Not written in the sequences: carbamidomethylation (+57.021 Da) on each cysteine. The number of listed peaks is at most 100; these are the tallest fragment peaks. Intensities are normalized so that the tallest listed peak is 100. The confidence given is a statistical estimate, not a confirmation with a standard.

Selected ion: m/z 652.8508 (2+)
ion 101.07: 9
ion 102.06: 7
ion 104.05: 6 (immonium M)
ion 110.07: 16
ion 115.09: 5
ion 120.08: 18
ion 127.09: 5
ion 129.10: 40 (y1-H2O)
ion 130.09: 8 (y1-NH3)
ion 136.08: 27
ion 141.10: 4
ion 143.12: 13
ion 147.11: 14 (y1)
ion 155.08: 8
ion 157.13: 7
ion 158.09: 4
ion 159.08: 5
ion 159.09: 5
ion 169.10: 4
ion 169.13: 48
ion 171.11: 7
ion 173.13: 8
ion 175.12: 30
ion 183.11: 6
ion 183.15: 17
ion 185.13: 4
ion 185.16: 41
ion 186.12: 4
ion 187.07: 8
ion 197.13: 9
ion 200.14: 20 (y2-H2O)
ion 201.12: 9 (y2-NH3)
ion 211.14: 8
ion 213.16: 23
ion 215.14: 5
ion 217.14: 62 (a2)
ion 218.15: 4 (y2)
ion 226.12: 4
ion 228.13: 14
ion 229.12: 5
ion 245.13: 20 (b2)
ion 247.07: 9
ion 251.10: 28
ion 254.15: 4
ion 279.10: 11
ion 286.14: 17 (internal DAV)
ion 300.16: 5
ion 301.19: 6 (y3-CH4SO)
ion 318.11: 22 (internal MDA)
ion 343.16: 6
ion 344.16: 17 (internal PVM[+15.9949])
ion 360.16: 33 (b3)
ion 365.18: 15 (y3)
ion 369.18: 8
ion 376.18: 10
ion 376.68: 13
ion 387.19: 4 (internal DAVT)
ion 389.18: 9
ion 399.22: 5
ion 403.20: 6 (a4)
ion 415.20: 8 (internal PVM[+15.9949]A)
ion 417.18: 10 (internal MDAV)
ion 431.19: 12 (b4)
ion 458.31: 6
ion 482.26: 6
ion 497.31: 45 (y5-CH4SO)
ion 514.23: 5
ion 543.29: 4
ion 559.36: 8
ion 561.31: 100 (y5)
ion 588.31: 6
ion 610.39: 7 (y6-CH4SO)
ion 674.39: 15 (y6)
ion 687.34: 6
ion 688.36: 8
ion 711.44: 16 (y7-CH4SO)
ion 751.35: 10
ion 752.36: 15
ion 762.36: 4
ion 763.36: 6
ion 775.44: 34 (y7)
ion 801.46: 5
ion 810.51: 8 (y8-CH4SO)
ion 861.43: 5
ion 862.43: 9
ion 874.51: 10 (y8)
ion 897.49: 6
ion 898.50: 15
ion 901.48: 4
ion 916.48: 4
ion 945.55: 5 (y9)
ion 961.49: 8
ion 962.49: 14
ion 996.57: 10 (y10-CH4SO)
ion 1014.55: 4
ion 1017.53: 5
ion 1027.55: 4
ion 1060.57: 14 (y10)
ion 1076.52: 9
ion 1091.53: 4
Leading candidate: IMDAVTIPVM[+15.9949]AK (0.99)
Elemental formula: C57H101N13O17S2
Monoisotopic mass: 1303.6880 Da
Mass error: -0.7 ppm
Explained intensity: 47%
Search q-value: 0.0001

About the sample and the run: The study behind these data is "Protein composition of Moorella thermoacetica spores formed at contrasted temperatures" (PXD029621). The origin of the sample is Moorella thermoacetica ATCC 39073. Proteins were subjected to digestion with trypsin. Which instrument and fragmentation? Exactive Plus and HCD.